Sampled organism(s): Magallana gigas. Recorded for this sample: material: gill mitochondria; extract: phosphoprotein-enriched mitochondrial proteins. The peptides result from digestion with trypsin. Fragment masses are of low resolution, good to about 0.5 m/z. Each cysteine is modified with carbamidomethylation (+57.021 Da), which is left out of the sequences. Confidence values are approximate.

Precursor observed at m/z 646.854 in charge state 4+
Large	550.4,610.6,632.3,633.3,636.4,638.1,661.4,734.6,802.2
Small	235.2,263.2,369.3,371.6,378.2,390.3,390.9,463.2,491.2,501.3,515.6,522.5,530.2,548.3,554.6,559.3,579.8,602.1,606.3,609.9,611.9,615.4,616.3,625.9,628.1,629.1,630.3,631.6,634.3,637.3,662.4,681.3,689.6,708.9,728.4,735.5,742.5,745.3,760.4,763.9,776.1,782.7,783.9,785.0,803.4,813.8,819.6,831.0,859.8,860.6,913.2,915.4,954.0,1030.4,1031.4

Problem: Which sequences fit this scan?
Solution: KHLAPYLPTHPVIPPYGTTGPEAK
Assignment confidence: 0.99

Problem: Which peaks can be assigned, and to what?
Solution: 501.3 is y5; 559.3 is y11++; 579.8 is b10++; 625.9 is y18+++; 734.6 is b13++; 742.5 is y8-H2O; 760.4 is y8; 782.7 is y15++; 913.2 is b16++